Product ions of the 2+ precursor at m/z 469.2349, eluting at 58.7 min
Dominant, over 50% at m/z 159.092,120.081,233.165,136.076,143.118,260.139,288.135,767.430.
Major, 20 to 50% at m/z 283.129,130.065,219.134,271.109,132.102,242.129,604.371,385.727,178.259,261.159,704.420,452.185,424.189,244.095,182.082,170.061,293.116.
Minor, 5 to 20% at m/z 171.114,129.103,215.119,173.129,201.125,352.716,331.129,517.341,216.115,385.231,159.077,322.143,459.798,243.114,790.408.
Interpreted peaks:
120.081  immonium F
132.102  y1
201.125  y2-H2O
219.134  y2
233.165  a2
261.159  b2
790.408  y7
Sequences that fit:
#1 FIDQSQSL [95%]
Mods: none
Formula: C41H64N10O15
Theoretical neutral mass: 936.4553 Da
Explained intensity: 23%
Bond coverage: 4 of 7
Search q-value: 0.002
Source protein: Ribonucleoside-diphosphate reductase large subunit (RRM1, P23921)
Protein positions: 701-708
Order not fixed by the main ion series: D3-Q6

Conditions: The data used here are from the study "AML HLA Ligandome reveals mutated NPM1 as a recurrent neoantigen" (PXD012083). Sample: Homo sapiens. Cell lysis, HLA class I capture with W6/32 or HLA-DR capture with L243 on Protein A Sepharose, acetic acid elution, MWCO filtration, C18 StageTip desalting; nanoLC-MS/MS on in-house C18 columns, Orbitrap Elite (patients) or Fusion Lumos (cell lines). Digestion protocol: none (no protease). The fragments were produced by HCD.